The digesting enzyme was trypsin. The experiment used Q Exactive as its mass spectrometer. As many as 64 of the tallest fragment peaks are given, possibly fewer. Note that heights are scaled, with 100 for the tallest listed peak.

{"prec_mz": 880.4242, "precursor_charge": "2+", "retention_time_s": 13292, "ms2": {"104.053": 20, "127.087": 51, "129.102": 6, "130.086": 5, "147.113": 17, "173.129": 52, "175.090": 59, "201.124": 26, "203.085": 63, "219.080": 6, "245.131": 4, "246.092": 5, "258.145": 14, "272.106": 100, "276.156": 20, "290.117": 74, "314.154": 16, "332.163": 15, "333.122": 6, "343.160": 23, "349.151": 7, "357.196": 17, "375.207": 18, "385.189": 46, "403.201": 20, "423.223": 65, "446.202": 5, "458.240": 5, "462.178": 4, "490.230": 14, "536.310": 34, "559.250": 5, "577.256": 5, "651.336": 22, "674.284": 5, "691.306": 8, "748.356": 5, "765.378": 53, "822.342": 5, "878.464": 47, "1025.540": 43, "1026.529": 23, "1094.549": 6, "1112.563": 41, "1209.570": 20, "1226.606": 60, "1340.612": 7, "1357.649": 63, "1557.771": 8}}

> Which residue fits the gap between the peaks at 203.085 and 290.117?
Observed difference: 87.032. Matching residue: serine (S). Residue mass: 87.032.

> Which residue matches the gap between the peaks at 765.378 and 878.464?
A residue mass of 113.084, that of leucine or isoleucine (L/I), matches the observed gap of 113.086.

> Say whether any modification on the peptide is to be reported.
None to report.

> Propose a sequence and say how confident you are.
AMSIMNSFINDIFEK
Certainty: confident

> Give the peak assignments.
272.11 b3-H2O
290.12 b3
423.22 y3
203.09 b2
1357.65 y11
1226.61 y10
175.09 a2
765.38 y6
173.13 int(SI-CO)
878.46 y7
385.19 b4-H2O
1025.54 y8
1112.56 y9
536.31 y4
201.12 int(SI)
343.16 int(IND)
651.34 y5
276.16 y2
1209.57 y10-NH3
104.05 imm. M
403.20 b4
375.21 a4
147.11 y1
314.15 int(MSI-H2O)
332.16 int(MSI)
258.15 y2-H2O
490.23 int(FIND)
1557.77 y13
1340.61 y11-NH3
349.15 int(NSF)
219.08 int(MS)
129.10 y1-H2O
333.12 int(MNS)
1094.55 y9-H2O
130.09 y1-NH3
246.09 int(MN)
748.36 y6-NH3
245.13 int(IM)

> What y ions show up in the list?
y1, y2, y3, y4, y5, y6, y7, y8, y9, y10, y11 and y13.

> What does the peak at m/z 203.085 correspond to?
The identity of the m/z 203.085 peak is b2: the first 2 residues (AM), charge 1+.